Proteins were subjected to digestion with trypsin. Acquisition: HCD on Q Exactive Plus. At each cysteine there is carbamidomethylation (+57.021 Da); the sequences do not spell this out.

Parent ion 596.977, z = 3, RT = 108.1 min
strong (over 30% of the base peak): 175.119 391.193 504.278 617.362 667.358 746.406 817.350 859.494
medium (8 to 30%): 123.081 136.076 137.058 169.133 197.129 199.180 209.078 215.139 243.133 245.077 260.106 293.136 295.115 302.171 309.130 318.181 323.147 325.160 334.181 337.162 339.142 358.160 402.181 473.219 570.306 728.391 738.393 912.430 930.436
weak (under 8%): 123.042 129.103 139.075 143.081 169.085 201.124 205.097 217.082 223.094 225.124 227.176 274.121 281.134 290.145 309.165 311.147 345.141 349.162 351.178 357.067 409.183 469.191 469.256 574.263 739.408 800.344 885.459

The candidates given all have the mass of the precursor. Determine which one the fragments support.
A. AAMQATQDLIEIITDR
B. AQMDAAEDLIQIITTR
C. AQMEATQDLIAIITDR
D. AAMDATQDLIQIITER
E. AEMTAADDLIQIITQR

A, which is AAMQATQDLIEIITDR. Compare the matched b and y ions: 14 for A, 1 for B, 5 for C, 3 for D and 1 for E.

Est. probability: 99%
Assigned peaks: 143.081 = b2, 175.119 = y1, 197.129 = internal-IT-18, 199.180 = internal-LI-28, 215.139 = internal-IT, 217.082 = internal-TD, 225.124 = internal-IE-18, 227.176 = internal-LI, 243.133 = internal-IE, 260.106 = internal-MQ, 274.121 = b3, 290.145 = y2, 345.141 = internal-TQD, 391.193 = y3, 402.181 = b4, 473.219 = b5, 504.278 = y4, 574.263 = b6, 617.362 = y5, 728.391 = y6-18, 746.406 = y6, 817.350 = b8, 859.494 = y7, 912.430 = b9-18, 930.436 = b9